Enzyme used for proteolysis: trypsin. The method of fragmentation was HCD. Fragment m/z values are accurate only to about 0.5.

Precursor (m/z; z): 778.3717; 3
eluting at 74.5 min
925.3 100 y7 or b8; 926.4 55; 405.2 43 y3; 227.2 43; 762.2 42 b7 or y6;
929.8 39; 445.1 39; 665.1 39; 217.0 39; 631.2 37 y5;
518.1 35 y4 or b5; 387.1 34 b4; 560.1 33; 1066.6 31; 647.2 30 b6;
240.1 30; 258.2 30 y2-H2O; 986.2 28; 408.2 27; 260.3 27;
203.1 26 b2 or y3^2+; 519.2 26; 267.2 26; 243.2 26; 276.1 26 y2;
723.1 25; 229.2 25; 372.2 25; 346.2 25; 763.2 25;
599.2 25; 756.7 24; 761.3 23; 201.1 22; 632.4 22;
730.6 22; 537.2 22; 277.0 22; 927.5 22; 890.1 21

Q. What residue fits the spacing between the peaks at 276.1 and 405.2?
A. The gap is 129.1, which matches glutamate (E), residue mass 129.0.

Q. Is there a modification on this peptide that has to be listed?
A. None.

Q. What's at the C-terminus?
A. Lysine [K].

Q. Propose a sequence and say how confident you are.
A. TTPSMEDYIEQIYMLIEEK
P(correct): 99%
Not ruled out: n/a

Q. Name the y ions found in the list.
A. y2, y3 and y5.